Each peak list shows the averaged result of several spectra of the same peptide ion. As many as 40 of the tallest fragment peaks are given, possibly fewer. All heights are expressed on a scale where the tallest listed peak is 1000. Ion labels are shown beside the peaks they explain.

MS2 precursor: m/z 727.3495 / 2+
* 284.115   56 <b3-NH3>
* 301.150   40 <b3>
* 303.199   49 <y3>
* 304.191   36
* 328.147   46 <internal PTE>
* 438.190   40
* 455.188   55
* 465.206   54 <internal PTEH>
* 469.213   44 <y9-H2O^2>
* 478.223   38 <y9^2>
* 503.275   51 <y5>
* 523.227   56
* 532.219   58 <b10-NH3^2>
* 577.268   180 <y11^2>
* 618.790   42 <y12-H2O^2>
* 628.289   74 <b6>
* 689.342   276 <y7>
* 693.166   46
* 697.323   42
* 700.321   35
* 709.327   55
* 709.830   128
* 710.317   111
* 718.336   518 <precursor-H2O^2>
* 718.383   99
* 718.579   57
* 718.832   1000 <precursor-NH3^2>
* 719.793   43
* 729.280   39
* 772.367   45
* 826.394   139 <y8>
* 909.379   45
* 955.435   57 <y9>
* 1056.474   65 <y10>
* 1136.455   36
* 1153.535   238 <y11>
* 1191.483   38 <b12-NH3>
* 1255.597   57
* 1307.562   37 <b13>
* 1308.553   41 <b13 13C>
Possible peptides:
1. QATPTEHGEEAGVK (confident)
Modifications: none | Calculated monoisotopic mass: 1452.6845 Da | Residues whose order the peaks leave open: Q1-T3, G8-E9, E10-A11, G12-V13

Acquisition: The sample was prepared from Zea mays. Fragmented by CID.